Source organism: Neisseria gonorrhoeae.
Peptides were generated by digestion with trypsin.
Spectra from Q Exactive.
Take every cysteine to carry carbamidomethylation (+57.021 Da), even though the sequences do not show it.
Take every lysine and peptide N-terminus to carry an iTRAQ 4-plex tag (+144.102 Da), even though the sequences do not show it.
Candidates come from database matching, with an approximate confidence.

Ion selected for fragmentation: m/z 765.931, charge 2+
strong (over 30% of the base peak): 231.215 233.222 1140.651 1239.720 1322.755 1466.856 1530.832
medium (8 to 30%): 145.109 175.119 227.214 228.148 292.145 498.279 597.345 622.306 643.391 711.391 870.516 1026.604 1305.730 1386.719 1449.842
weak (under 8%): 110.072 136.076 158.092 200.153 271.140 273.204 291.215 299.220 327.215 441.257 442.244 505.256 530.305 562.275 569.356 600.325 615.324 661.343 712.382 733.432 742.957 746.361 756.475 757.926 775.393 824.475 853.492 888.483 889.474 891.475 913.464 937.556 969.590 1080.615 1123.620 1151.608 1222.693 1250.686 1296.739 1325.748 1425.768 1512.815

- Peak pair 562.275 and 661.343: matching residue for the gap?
  Delta = 99.068; match: valine (V) (residue mass 99.068).

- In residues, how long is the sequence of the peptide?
  Peptide length = 13 residues.

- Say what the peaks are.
  175.119,y1
530.305,y5
643.391,y6
756.475,y7
870.516,y8
969.590,y9
1026.604,y10
1140.651,y11
1239.720,y12
292.145,b1
505.256,b3
562.275,b4
661.343,b5
775.393,b6
888.483,b7
158.092,y1-NH3
327.215,y3-H2O
441.257,y4-H2O
442.244,y4-NH3
853.492,y8-NH3
1123.620,y11-NH3
1222.693,y12-NH3
498.279,b4-CH4SO
597.345,b5-CH4SO
711.391,b6-CH4SO
824.475,b7-CH4SO
937.556,b8-CH4SO
271.140,internal-VNG
145.109,cleaved tag

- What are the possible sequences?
  1. M[+15.9949]VNGVNILANAVR | secure, 99%

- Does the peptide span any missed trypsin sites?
  No missed sites.

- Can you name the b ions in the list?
  b1, b3, b4, b5, b6 and b7.